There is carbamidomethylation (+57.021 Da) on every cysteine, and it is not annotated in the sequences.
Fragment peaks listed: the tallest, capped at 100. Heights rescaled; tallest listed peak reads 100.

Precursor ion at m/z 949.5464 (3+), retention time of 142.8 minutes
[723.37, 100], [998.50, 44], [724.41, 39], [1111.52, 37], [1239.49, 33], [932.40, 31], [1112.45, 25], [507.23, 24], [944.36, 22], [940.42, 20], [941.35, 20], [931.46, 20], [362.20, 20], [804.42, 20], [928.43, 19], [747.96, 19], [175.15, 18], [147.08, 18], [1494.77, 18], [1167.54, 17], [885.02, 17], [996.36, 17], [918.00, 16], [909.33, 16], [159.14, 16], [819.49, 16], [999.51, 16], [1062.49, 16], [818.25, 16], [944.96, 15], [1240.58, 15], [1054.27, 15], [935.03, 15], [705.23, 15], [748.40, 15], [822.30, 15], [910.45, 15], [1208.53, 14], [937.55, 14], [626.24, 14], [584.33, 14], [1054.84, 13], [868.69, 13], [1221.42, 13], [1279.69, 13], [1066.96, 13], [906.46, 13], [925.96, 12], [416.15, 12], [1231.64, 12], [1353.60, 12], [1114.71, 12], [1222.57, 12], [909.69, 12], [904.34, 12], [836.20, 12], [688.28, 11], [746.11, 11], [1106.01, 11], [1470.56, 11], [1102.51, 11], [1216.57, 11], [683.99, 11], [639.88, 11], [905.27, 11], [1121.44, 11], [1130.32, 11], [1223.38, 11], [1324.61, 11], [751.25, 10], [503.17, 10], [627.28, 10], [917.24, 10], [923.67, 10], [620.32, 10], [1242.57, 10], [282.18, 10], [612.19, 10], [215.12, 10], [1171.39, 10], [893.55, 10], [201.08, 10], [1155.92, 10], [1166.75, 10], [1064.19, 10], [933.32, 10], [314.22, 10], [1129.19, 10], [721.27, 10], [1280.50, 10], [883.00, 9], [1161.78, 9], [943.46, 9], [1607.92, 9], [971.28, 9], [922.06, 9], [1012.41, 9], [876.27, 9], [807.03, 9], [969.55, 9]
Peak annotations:
  362.20 y6++
  416.15 y3+
  507.23 b5+
  620.32 y11++
  626.24 y5+
  683.99 b14++
  723.37 y6+
  724.41 y6+ M+1
  747.96 b15++
  804.42 b16++
  868.69 b17++
  876.27 y16++
  909.33 y8+
  925.96 b18++
  943.46 precursor-H2O+++
  969.55 b19++
  996.36 y9+
  998.50 b10+
  999.51 b10+ M+1
  1062.49 b21++
  1111.52 y10+
  1112.45 y10+ M+1
  1216.57 b24++
  1239.49 y11+
  1240.58 y11+ M+1
  1279.69 b13+
  1280.50 b13+ M+1
  1324.61 y25++
  1494.77 b15+
  1607.92 b16+
Interpretation: KAPPLPPALLPALSQLQDSGEPPLIQR
Probability correct: 99%
Modified residues: none
Calculated mass: 2845.6066 Da
Precursor mass error: +3.8 ppm
Share of listed intensity explained: 40%
Bond coverage: 14 of 26
Species: Mus musculus
Observed mass: 2845.617 Da

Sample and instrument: Organism(s): Mus musculus. The digesting enzyme was trypsin. Fragmentation was carried out by HCD, with Orbitrap Fusion Lumos as the instrument. MS2 resolution: low (0.5 m/z tolerance).